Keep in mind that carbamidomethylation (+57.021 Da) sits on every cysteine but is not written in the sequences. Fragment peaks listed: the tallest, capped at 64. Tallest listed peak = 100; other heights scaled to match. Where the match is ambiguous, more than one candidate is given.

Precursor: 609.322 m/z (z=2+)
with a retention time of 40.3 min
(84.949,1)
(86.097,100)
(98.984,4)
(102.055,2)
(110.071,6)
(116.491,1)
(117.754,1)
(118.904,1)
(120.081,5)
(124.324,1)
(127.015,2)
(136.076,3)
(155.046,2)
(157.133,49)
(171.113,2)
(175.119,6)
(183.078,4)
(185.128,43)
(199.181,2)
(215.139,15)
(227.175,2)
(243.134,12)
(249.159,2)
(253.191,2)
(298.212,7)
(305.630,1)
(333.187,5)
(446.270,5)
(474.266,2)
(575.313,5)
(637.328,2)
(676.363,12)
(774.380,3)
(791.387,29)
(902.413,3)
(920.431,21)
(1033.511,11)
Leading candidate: ALLEN[+0.9840]TELSAR (prob. 0.99)
PTMs: deamidation on N5
Chemical formula: C51H88N14O20
Monoisotopic mass: 1216.6299 Da
Intensity explained: 88%
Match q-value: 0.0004
Protein match: ATP-dependent protease subunit HslV (hslV, P0A7C0)
Protein positions: 136-146
Species: Escherichia coli
Precursor neutral mass: 1216.629 Da
Peak assignments: y1 = 175.119 | y3 = 333.187 | y4 = 446.270 | y5 = 575.313 | y6 = 676.363 | y7 = 791.387 | y8 = 920.431 | y9 = 1033.511 | b2 = 185.128 | b3 = 298.212 | y8-H2O = 902.413 | a2 = 157.133 | int(LL-CO) = 199.181 | int(LE-CO) = 215.139 | int(LL) = 227.175 | int(LE) = 243.134 | imm(L/I) = 86.097 | imm(E) = 102.055

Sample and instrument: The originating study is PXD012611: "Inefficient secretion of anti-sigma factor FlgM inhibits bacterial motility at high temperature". The biological source of the sample is Escherichia coli. Sample details: run type: fraction series; material: cells; pool: peptides of all growth temperatures (37°C and 42°C); extract: high pH reversed-phase peptide fraction. Proteolysis: trypsin. The experiment used Q Exactive as its mass spectrometer.